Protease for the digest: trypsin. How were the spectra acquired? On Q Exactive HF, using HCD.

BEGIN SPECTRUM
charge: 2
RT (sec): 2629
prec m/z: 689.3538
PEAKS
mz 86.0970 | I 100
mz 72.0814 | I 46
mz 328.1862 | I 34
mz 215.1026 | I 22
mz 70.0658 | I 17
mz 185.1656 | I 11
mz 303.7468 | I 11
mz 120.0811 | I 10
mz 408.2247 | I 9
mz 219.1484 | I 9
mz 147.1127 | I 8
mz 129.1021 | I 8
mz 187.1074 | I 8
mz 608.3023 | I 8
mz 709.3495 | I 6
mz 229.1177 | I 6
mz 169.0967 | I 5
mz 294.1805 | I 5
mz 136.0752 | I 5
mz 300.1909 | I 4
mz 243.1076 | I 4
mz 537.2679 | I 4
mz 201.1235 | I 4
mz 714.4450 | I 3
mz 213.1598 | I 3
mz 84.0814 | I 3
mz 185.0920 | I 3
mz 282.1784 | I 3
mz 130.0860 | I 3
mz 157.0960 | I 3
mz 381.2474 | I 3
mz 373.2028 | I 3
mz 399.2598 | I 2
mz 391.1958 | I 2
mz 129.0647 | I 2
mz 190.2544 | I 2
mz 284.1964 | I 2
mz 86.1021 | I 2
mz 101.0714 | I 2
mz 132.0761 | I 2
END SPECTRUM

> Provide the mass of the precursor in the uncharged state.
The value is 1376.693 Da, the product of (m/z − 1.00728) and 2.

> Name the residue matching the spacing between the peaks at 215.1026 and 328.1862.
The gap amounts to 113.0836; the matching residue is leucine or isoleucine (L/I) at residue mass 113.0841.

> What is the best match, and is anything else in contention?
VDLVNQTAENFK - confident

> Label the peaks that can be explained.
72.0814 [imm V], 84.0814 [imm K-NH3], 86.0970 [imm L/I], 101.0714 [imm Q], 120.0811 [imm F], 129.1021 [y1-H2O], 130.0860 [y1-NH3], 147.1127 [y1], 185.1656 [internal LV-CO], 187.1074 [a2], 201.1235 [internal DL-CO], 213.1598 [internal LV], 215.1026 [b2], 229.1177 [internal DL], 243.1076 [internal NQ], 294.1805 [y2], 300.1909 [a3], 328.1862 [b3], 391.1958 [y3-NH3], 408.2247 [y3], 537.2679 [y4], 608.3023 [y5], 709.3495 [y6]

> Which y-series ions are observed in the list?
y1, y2, y3, y4, y5 and y6.

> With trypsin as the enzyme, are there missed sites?
Missed sites: 0.